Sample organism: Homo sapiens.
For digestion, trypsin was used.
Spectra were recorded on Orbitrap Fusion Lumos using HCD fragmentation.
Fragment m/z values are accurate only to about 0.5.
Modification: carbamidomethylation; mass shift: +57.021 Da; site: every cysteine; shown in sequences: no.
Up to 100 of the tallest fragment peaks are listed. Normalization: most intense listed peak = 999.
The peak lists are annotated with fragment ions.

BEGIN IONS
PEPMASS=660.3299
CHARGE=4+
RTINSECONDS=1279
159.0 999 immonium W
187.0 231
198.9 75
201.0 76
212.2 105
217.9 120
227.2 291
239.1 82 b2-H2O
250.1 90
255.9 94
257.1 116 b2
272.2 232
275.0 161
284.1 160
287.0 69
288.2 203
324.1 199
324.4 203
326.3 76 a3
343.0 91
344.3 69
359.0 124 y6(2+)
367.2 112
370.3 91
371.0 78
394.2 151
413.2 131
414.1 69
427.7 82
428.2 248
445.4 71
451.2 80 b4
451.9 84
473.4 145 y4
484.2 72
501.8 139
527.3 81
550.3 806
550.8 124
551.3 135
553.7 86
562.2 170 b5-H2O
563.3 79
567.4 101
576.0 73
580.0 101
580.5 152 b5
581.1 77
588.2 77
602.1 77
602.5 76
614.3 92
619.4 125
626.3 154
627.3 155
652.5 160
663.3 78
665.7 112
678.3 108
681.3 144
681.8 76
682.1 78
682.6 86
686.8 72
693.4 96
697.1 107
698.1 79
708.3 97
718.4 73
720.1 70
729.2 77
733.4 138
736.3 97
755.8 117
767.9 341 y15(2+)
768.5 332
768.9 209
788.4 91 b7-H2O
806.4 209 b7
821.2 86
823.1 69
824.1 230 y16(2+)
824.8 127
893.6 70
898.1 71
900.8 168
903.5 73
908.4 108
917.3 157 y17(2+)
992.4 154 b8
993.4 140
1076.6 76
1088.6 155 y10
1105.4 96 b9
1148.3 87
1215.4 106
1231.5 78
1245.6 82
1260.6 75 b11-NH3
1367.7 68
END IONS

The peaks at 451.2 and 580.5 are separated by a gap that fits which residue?
The residue mass of glutamate (E) is 129.0, which matches the gap of 129.3.

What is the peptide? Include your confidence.
QQPPEPEWIGDGESTSPSDKVVKK [secure, 99%]